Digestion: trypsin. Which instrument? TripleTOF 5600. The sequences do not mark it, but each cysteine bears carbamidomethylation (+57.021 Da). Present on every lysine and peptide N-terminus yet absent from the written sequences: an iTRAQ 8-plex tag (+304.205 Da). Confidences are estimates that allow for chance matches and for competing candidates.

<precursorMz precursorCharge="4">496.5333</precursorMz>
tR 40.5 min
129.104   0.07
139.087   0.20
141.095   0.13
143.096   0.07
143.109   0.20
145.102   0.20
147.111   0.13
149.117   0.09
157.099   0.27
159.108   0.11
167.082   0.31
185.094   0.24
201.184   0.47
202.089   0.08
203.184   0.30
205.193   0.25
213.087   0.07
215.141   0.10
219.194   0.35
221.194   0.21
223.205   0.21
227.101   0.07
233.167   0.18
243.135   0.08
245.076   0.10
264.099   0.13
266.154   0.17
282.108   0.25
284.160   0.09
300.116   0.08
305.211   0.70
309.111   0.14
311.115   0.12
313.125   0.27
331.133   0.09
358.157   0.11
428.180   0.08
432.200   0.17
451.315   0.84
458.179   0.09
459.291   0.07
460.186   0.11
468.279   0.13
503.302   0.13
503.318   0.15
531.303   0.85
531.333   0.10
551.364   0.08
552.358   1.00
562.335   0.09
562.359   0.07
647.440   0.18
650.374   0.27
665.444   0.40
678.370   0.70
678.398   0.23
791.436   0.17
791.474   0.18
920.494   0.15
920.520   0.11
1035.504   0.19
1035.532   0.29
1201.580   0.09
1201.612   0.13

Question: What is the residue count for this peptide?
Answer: It contains 12 residues.

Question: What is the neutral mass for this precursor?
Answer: Mass (neutral) 1982.104 Da, computed as (m/z − 1.00728) × 4.

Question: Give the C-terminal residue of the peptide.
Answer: K (lysine).

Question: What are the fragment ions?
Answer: 451.315 y1 +K, 552.358 y2 +T, 665.444 y3 +L, 791.436 y11(2+), 531.303 b2 +PE, 678.370 b3 +F, 920.494 b5 +LE, 1035.532 b6 +D, 647.440 y3-H2O, 1201.612 b8-H2O, 503.302 a2, 650.374 a3, 282.108 internal DPS-H2O, 284.160 internal PSV, 300.116 internal DPS, 358.157 internal LED, 305.211 cleaved tag

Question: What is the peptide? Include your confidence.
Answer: PEFLEDPSVLTK [secure, 99%]

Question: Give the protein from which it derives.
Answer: Thymopoietin (TMPO, A0ABI7Z603), residues 2 to 13.